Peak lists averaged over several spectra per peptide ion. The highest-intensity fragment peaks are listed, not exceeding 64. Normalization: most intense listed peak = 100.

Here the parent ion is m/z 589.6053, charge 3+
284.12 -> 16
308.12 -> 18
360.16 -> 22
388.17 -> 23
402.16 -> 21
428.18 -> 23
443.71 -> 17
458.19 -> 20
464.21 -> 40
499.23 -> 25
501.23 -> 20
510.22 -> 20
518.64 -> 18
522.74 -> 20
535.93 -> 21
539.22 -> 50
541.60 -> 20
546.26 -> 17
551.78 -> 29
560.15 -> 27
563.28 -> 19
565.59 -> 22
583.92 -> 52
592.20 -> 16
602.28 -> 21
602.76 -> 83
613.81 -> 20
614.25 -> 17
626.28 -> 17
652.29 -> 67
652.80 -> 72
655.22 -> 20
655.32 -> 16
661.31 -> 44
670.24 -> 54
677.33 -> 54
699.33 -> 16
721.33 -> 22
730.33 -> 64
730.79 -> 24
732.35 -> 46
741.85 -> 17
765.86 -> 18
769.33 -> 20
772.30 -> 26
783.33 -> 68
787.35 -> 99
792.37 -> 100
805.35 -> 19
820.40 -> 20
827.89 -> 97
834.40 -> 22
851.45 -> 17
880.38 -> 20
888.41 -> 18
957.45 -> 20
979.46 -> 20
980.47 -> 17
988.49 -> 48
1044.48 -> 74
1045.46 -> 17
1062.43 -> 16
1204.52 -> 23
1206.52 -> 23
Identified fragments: {"y7": 787.35, "y8++": 443.71, "y9": 957.45, "y10": 1044.48, "y10++": 522.74, "y11": 1204.52, "y11++": 602.76, "y12++": 652.29, "y14++": 730.33, "b3": 308.12, "b5": 464.21, "b6": 563.28, "y7-H2O": 769.33, "y14-H2O++": 721.33, "precursor-NH3+++": 583.92, "y12++ M+1": 652.80}
Top hit: GSYGVVC[Carbamidomethyl]SAVDTHTGEK (90%)
Modifications: carbamidomethylation on C7
Elemental formula: C73H115N21O28S
Monoisotopic mass: 1765.7941 Da
Bonds covered: 7 of 16
Residues whose order the peaks leave open: G1-Y3, G4-V5, D11-K17

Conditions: organism=Zea mays. The technique used to fragment the peptides was CID.